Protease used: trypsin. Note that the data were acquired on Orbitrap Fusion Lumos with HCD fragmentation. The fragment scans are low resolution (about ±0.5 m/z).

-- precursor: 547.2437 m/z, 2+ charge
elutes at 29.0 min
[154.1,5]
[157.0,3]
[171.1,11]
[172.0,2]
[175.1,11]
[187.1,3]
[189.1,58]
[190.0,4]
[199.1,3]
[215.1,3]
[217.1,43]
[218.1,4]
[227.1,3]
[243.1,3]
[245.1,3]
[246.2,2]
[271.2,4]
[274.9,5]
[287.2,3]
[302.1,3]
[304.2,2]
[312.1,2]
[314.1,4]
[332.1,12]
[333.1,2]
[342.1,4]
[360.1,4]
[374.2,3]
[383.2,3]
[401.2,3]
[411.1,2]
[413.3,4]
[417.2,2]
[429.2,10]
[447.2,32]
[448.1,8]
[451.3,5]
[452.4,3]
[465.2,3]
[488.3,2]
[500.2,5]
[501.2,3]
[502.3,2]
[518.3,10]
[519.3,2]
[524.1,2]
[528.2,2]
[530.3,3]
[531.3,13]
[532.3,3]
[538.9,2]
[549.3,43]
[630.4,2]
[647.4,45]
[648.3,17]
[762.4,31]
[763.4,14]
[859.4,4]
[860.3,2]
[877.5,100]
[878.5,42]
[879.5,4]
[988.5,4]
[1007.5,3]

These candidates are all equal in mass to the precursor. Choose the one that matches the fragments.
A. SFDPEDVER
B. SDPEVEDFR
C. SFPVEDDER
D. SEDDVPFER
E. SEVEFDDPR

D
Matched ions (b and y): 6 for A, 4 for B, 5 for C, 10 for D and 4 for E.

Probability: 99%
Peak labels:
175.1 y1
189.1 a2
199.1 b2-H2O
217.1 b2
287.2 y2-NH3
314.1 b3-H2O
332.1 b3
429.2 b4-H2O
447.2 b4
448.1 b4 iso1
451.3 y3
518.3 a5
528.2 b5-H2O
530.3 y4-H2O
531.3 y4-NH3
532.3 y4-NH3 iso1
630.4 y5-NH3
647.4 y5
648.3 y5 iso1
762.4 y6
763.4 y6 iso1
859.4 y7-H2O
877.5 y7
878.5 y7 iso1
988.5 y8-H2O